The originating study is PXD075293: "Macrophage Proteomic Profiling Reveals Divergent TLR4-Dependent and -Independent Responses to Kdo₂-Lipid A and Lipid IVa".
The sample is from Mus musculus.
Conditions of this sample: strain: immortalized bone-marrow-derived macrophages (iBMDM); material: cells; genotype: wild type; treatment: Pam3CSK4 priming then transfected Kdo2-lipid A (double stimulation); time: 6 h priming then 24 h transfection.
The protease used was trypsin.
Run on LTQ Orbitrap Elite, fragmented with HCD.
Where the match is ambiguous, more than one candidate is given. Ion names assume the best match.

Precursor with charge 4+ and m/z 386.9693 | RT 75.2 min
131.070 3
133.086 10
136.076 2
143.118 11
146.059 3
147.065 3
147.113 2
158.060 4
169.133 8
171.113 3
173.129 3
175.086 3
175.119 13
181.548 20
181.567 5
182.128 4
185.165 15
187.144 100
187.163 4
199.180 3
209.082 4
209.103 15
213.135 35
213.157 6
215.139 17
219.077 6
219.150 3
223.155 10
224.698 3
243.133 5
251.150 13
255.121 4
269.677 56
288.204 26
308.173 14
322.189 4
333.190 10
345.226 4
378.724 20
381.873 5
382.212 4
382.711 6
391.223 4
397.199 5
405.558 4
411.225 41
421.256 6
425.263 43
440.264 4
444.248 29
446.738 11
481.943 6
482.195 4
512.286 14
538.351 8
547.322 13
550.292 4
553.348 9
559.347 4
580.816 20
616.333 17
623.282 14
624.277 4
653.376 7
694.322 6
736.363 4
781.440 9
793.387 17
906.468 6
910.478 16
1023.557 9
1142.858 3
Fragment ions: {"int(VA-CO)": 143.118, "int(VA)": 171.113, "y1": 175.119, "a2": 187.144, "int(AH)": 209.103, "y3²⁺": 213.135, "b2": 215.139, "int(HI-CO)": 223.155, "int(IE)": 243.133, "int(HI)": 251.150, "y4²⁺": 269.677, "y2": 288.204, "int(VAH)": 308.173, "int(AHI)": 322.189, "y6-H2O²⁺": 382.212, "precursor-NH3⁴⁺": 382.711, "y6²⁺": 391.223, "y10³⁺": 411.225, "int(LVAH)": 421.256, "y3": 425.263, "y11³⁺": 444.248, "y7-H2O²⁺": 446.738, "y12³⁺": 481.943, "y8²⁺": 512.286, "y4": 538.351, "y9²⁺": 580.816, "y10²⁺": 616.333, "y5": 653.376, "y6": 781.440, "y7": 910.478, "y8": 1023.557}
Proposed peptide: TLVAHIEQDIHLR
Estimated confidence: very high
Theoretical neutral mass: 1543.8471 Da; Share of listed intensity explained: 69%; Cleavages seen: 12 of 12; Organism: Mus musculus